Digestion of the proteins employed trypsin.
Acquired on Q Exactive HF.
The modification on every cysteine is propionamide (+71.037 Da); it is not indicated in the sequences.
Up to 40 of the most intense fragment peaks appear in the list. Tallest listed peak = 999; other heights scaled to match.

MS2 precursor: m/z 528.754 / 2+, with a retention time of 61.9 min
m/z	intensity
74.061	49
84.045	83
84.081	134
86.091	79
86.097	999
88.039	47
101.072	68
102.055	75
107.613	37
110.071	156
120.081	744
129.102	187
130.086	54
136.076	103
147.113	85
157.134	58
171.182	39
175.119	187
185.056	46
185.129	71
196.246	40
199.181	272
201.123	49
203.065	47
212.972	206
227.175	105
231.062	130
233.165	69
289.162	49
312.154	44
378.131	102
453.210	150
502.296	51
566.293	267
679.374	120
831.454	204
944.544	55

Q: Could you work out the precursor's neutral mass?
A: 1055.493 Da, the result of (m/z minus 1.00728) times 2.

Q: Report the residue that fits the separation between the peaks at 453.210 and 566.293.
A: The distance between the peaks is 113.083, which fits the residue mass of leucine or isoleucine (L/I), 113.084.

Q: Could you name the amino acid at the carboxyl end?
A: Arginine (R)

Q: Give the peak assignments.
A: imm L/I at 86.097, imm F at 120.081, internal-LI-CO at 199.181, y_4 at 566.293, y_1 at 175.119, y_3 at 453.210, b_2 at 231.062, y_5 at 679.374, internal-LI at 227.175, imm Y at 136.076, b_3 at 378.131, a_1 at 88.039, a_2 at 203.065

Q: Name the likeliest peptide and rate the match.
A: DDFLIYDR (prob. 99%)